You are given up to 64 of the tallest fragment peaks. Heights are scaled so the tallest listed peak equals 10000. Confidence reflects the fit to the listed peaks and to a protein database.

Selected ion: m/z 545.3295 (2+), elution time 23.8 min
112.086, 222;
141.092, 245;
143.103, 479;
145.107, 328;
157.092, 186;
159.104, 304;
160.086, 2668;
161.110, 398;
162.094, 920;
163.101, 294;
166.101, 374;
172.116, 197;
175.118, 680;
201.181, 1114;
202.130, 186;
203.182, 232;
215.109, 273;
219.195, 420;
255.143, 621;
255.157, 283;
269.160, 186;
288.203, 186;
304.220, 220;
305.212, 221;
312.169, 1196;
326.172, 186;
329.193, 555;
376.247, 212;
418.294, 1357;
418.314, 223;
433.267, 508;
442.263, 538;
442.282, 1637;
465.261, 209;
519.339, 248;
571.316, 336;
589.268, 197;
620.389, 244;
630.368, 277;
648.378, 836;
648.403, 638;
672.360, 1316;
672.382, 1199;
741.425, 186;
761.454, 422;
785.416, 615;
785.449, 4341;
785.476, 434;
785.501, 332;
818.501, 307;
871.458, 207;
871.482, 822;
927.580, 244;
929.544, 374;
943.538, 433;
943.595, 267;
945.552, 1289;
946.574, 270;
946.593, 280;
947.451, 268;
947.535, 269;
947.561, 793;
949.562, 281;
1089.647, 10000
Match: (itraq8)-LTEIGPR (0.99)
PTMs: an iTRAQ 8-plex tag on the N-terminus
Chemical formula: C41[13C]7H84N13[15N]O14
Monoisotopic mass: 1088.6497 Da
Intensity explained: 45%
Backbone bonds with an ion: 6 of 6
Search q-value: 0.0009
Source protein: Suppressor of SWI4 1 homolog (Ppan, Q91YU8)
Location: 272-278
Precursor neutral mass: 1088.644 Da
Order taken from the database: none
Labelled peaks: 1089.647 p; 442.282 y4; 418.294 b1; 672.360 y6; 312.169 y3-NH3; 648.378 b3; 175.118 y1; 255.143 y2-NH3; 329.193 y3; 761.454 b4; 571.316 y5; 818.501 b5; 630.368 b3-H2O; 519.339 b2; 620.389 a3; 112.086 imm. R-NH3; 305.212 whole tag

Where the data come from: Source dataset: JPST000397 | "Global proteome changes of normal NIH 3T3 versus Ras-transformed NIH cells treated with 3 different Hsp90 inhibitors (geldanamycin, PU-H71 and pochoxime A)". The biological source of the sample is Mus musculus. Recorded for this sample: material: cultured fibroblast cells; time: 24 h treatment; medium: DMEM with 10% fetal bovine serum; mixed in run: normal NIH-3T3 and Ras-transformed NIH-3T3 cells treated with vehicle (DMSO), geldanamycin, PU-H71 or pochoxime A. Proteins were proteolysed with trypsin. Instrument for these spectra: TripleTOF 5600.